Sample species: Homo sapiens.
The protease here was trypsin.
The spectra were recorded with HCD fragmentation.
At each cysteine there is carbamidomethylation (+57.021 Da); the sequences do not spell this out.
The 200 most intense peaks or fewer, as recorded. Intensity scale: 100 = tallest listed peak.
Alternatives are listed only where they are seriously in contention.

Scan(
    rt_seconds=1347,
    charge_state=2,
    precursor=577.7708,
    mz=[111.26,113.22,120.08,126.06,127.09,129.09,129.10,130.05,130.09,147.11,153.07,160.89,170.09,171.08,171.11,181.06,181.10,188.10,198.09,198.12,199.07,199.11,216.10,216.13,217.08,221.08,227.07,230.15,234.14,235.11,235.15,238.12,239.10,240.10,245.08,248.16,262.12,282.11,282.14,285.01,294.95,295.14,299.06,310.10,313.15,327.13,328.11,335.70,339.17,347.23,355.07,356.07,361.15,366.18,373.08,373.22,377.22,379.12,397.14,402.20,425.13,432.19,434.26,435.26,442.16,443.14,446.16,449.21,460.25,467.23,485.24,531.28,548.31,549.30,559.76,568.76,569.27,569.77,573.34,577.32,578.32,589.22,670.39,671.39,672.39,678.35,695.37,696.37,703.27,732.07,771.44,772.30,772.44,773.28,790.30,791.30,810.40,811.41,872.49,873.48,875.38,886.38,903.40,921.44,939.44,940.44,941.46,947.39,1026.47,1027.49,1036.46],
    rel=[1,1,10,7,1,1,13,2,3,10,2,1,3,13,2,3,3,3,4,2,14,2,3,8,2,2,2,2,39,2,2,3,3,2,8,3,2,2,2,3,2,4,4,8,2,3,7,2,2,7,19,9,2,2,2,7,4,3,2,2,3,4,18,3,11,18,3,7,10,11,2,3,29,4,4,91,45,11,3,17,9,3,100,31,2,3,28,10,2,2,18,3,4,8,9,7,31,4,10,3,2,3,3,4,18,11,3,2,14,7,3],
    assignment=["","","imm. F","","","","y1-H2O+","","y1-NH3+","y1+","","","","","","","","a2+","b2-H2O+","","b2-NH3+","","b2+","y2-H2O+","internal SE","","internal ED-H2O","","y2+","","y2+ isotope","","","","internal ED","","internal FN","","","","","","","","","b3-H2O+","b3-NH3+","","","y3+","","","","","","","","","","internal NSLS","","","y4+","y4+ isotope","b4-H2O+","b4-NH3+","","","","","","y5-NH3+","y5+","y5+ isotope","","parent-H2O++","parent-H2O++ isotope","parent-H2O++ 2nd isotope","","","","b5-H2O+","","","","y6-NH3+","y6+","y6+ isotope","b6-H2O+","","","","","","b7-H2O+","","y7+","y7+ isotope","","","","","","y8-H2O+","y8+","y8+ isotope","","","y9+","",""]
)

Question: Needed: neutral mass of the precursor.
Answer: The calculation (m/z − 1.00728) × 2 returns 1153.527 Da.

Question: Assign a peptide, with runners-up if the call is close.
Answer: QSEDFNSLSK
Chance of being right: 99%

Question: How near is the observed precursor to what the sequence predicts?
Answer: +1.7 ppm, based on a calculated m/z of 577.7698.